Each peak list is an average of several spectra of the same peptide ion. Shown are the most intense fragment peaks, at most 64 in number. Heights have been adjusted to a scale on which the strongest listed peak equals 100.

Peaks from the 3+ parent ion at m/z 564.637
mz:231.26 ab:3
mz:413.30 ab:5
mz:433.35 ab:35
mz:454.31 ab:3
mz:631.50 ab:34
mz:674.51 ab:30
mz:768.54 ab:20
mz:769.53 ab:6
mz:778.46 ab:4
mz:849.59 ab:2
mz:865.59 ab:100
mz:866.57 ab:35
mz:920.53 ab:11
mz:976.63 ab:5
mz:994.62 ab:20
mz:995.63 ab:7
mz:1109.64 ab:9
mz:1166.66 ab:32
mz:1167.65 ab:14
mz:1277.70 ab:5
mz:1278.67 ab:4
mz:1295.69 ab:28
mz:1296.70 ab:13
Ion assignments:
865.59,y7
433.35,y7^2
866.57,y7 iso1
631.50,y5
1166.66,y10
1295.69,y11
994.62,y8
768.54,y6
1167.65,y10 iso1
1296.70,y11 iso1
1109.64,y9
995.63,y8 iso1
769.53,y6 iso1
1277.70,y11-H2O
976.63,y8-H2O
Candidate peptides:
1) IIAVEGDEPHIETLR (99%)
Chemical formula: C74H122N20O25
Cleavages seen: 7 of 14

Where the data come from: The sample material stems from Zea mays. Fragmentation was carried out by HCD. Fragment masses are of low resolution, good to about 0.5 m/z.